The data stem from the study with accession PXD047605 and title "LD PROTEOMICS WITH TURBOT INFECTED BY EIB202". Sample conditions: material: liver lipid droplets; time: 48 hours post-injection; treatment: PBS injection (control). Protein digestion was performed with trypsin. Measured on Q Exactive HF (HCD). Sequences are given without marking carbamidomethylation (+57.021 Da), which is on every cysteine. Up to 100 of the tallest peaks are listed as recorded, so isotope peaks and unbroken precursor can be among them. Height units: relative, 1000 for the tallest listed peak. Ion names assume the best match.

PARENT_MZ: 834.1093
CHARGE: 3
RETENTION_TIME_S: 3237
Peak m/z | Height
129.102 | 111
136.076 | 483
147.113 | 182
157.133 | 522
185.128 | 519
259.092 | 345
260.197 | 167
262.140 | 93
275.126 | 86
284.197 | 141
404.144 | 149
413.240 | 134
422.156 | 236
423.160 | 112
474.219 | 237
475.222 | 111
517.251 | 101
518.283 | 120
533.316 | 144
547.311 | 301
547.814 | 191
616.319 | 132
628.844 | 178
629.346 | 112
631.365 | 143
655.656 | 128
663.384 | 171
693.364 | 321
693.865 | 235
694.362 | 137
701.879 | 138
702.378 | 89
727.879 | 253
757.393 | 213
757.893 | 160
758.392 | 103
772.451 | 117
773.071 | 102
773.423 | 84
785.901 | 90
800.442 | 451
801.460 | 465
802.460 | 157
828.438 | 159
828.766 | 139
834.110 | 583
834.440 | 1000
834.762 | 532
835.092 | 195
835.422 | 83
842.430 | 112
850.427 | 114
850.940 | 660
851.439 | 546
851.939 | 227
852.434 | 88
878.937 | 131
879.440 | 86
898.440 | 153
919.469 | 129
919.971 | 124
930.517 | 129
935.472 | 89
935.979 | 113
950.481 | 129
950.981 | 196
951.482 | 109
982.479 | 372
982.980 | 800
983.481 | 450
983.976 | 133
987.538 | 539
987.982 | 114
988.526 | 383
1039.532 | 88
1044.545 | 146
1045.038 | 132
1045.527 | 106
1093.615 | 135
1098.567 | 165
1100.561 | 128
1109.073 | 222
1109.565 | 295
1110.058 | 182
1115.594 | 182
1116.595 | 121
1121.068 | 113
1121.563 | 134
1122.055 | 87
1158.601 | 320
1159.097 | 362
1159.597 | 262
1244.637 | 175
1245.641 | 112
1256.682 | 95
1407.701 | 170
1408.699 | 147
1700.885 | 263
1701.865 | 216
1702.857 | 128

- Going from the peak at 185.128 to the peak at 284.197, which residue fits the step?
  That is a gap of 99.069, so it matches valine (V) (residue mass 99.068).

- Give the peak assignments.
  147.113  y1
260.197  y2
518.283  y4
631.365  y5
930.517  y8
987.538  y9
1115.594  y10
1244.637  y11
1407.701  y12
1700.885  y15
850.940  y15^2
919.469  y16^2
1044.545  y18^2
1109.073  y19^2
1158.601  y20^2
185.128  b2
284.197  b3
413.240  b4
663.384  b6
800.442  b7
1093.615  b10
547.311  b10^2
1256.682  b11
628.844  b11^2
693.364  b12^2
757.393  b13^2
785.901  b14^2
850.427  b15^2
878.937  b16^2
935.472  b17^2
1121.068  b20^2
129.102  y1-H2O
1098.567  y10-NH3
842.430  y15-NH3^2
1100.561  y19-NH3^2
157.133  a2
772.451  a7
828.438  precursor-NH3^3
834.110  precursor^3
259.092  EE internal
275.126  HH internal
517.251  ELHH internal
136.076  Y immonium
547.814  b10^2+i
629.346  b11^2+i
693.865  b12^2+i
694.362  b12^2+2i
757.893  b13^2+i
758.392  b13^2+2i
828.766  precursor-NH3^3+i
834.440  precursor^3+i
851.439  y15^2+i
851.939  y15^2+2i
852.434  y15^2+3i
879.440  b16^2+i
919.971  y16^2+i
935.979  b17^2+i
1045.038  y18^2+i
1116.595  y10+i
1121.563  b20^2+i
1122.055  b20^2+2i
1159.097  y20^2+i
1159.597  y20^2+2i
1245.641  y11+i
1408.699  y12+i

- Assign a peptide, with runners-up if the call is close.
  ALVELHHPPVYEQGEGLLEELK
Chance of being right: 0.99

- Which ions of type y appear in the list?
  y1, y2, y4, y5, y8, y9, y10, y11, y12, y15, y16, y18, y19 and y20.

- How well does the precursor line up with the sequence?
  Calculated m/z 834.1076 implies an error of +2.1 ppm.